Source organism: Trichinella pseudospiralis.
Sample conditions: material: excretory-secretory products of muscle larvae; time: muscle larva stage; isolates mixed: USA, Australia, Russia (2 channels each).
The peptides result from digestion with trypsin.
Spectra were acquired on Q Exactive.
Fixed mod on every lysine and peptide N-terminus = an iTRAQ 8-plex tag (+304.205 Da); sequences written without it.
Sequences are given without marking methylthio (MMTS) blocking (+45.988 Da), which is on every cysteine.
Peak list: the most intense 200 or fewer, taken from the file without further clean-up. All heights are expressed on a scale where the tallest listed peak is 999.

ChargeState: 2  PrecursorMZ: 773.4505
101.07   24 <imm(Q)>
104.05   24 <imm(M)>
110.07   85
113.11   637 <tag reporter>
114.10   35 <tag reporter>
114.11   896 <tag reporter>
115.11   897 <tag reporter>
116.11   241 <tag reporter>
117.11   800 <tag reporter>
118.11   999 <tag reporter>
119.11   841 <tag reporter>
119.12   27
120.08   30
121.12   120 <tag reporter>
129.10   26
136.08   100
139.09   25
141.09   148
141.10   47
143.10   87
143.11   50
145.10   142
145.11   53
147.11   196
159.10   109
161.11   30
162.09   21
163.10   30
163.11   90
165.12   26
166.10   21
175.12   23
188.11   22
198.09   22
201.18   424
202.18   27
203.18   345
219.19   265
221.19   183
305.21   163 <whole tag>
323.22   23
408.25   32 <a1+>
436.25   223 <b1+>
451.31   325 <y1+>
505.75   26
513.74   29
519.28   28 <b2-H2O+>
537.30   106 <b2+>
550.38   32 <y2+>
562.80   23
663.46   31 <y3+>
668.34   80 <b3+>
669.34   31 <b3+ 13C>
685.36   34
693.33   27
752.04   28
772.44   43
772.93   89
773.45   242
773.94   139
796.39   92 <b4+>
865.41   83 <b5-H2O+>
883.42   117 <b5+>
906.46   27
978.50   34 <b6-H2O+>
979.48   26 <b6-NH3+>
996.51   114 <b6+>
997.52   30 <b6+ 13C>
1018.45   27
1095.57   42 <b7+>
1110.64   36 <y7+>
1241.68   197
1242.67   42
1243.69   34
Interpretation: MTMQSLVK, high
Calculated monoisotopic mass: 1544.8880 Da
Precursor mass error: -1.0 ppm
Cleavages seen: 7 of 7
Neutral mass: 1544.886 Da